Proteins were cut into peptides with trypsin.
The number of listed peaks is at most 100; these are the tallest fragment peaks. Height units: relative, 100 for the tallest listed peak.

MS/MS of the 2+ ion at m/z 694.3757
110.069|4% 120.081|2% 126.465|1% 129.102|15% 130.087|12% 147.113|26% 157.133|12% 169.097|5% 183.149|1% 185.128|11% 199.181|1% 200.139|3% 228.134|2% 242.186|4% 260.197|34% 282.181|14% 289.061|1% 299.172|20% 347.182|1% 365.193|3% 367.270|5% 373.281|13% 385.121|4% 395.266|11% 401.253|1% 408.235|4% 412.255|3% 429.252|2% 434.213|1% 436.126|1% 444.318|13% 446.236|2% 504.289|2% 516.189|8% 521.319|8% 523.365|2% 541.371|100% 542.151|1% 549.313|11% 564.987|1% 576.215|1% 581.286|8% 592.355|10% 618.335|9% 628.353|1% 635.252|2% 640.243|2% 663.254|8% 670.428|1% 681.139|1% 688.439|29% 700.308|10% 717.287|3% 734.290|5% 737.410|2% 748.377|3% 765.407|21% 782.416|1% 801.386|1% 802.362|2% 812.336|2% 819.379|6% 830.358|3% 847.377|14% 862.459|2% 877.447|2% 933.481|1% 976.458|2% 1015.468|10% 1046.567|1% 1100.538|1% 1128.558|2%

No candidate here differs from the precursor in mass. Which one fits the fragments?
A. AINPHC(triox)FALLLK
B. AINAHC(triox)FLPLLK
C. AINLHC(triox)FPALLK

Result: C, AINLHC(triox)FPALLK.

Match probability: 0.90
Peak identities: y1 147.113; y2 260.197; y3 373.281; y4 444.318; y5 541.371; y6 688.439; b2 185.128; b3 299.172; b4 412.255; b5 549.313; b6 700.308; b7 847.377; b9 1015.468; b10 1128.558; y1-H2O 129.102; y1-NH3 130.087; y2-H2O 242.186; b7-NH3 830.358; a2 157.133; a5 521.319; a7 819.379; internal PA 169.097; internal IN-CO 200.139; internal IN 228.134; internal PAL 282.181; internal HC(triox) 289.061; internal NLH 365.193; internal PALL 395.266; internal FPAL 429.252; internal HC(triox)F 436.126; internal NLHC(triox) 516.189; immonium F 120.081